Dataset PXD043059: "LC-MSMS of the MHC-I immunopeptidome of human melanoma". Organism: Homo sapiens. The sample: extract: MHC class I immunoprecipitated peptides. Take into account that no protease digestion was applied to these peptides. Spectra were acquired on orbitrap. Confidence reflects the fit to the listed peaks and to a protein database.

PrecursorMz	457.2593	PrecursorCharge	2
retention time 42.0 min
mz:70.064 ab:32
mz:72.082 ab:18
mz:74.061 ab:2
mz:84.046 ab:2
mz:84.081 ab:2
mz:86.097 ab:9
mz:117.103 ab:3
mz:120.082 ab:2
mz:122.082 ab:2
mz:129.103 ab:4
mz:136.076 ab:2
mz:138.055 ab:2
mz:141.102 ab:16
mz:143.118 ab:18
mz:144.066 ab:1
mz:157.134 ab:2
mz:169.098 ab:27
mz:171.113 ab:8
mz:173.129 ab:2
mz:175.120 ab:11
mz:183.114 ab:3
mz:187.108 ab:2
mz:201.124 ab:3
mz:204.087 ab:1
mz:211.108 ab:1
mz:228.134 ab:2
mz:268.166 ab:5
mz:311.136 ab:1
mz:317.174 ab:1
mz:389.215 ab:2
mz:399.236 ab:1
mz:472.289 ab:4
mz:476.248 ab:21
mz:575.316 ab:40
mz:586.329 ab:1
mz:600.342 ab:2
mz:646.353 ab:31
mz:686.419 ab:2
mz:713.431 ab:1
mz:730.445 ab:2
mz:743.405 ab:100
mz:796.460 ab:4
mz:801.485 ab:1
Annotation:
| m/z | ion |
|---|---|
| 70.06 | P immonium |
| 72.08 | V immonium |
| 141.10 | internal-PA-CO |
| 143.12 | a2 |
| 169.10 | internal-PA |
| 171.11 | b2 |
| 175.12 | y1 |
| 187.11 | internal-VS |
| 268.17 | b3 |
| 389.22 | y3 |
| 476.25 | y4 |
| 575.32 | y5 |
| 646.35 | y6 |
| 743.41 | y7 |
Best match: AVPAVSVDR
Assignment confidence: 99%
Modified residues: none
Chemical formula: C39H68N12O13
Monoisotopic mass: 912.5029 Da
Error: +1.3 ppm
Intensity explained: 83%
Cleavages seen: 6 of 8
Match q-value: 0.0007
Protein: CDK2-associated and cullin domain-containing protein 1 (CACUL1, Q86Y37)
Organism: Homo sapiens